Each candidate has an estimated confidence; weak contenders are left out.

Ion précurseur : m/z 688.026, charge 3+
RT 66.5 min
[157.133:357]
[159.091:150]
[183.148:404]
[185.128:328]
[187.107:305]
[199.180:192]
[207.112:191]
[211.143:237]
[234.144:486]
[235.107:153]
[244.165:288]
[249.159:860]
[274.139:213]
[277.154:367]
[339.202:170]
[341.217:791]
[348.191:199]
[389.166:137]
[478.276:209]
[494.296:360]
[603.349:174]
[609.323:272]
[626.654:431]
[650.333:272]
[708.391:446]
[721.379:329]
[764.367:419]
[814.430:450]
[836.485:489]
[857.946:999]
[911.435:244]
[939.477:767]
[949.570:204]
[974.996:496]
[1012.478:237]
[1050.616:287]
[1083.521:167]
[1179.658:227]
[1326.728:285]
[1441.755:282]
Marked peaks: 234.14 (y2); 494.30 (y4); 609.32 (y5); 708.39 (y6); 836.49 (y7); 949.57 (y8); 1050.62 (y9); 1179.66 (y10); 1326.73 (y11); 1441.76 (y12); 721.38 (y12^2); 814.43 (y13^2); 857.95 (y14^2); 939.48 (y15^2); 626.65 (y15^3); 975.00 (y16^2); 650.33 (y16^3); 185.13 (b2); 348.19 (b3); 157.13 (a2); 207.11 (int AY-28); 235.11 (int AY); 274.14 (int SK(+58.01)); 389.17 (int SK(+58.01)D)
What it could be:
1. IAYSK(+58.01)DFETLKVDFLSK 75%
Measured neutral mass: 2061.056 Da

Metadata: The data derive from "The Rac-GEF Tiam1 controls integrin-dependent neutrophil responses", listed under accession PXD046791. The sample analysed here came from Mus musculus. Protein cleavage by trypsin. Which instrument and fragmentation? Orbitrap Fusion Lumos and HCD.